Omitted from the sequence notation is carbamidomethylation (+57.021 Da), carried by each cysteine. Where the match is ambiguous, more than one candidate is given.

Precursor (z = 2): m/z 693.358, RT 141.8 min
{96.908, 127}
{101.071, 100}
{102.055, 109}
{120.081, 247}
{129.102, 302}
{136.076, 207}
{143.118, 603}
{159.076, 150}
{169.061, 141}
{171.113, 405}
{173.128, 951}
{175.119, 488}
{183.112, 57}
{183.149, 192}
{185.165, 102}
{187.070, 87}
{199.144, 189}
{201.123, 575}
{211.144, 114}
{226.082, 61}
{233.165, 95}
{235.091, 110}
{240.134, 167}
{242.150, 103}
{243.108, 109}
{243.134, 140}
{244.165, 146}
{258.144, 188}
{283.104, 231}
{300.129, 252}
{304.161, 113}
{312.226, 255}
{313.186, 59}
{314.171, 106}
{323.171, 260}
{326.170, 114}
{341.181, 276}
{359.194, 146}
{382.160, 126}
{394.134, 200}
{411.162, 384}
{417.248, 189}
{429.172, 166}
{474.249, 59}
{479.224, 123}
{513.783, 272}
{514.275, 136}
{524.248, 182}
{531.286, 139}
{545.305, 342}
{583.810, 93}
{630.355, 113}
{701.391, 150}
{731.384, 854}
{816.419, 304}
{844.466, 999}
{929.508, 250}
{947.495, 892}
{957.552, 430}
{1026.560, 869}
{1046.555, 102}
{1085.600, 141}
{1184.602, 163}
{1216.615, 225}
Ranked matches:
- EGNQILWQLER (45%)
- EGNQILWQIER (45%)
Observed mass: 1384.701 Da
Identified fragments (first sequence): y6 at 844.47 | y5 at 731.38 | y1 at 175.12 | y7 at 957.55 | b4-H2O at 411.16 | y4 at 545.31 | int(GNQ) at 300.13 | b3-H2O at 283.10 | y3 at 417.25 | b5-H2O at 524.25 | b4 at 429.17 | a2 at 159.08 | b2-H2O at 169.06 | y8 at 1085.60 | y2 at 304.16 | a1 at 102.06 | immonium Q at 101.07 | b2 at 187.07

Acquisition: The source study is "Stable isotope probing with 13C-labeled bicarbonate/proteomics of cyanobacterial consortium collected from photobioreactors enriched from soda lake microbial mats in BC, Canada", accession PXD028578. Source organism: Phormidium sp. OSCR. Sample details: material: cell pellet; treatment: 13C-bicarbonate (2% 13C); setting: stirred photobioreactor, 16:8 h light:dark. Proteins were cut into peptides with trypsin. Fragmentation by HCD; spectra measured on Q Exactive.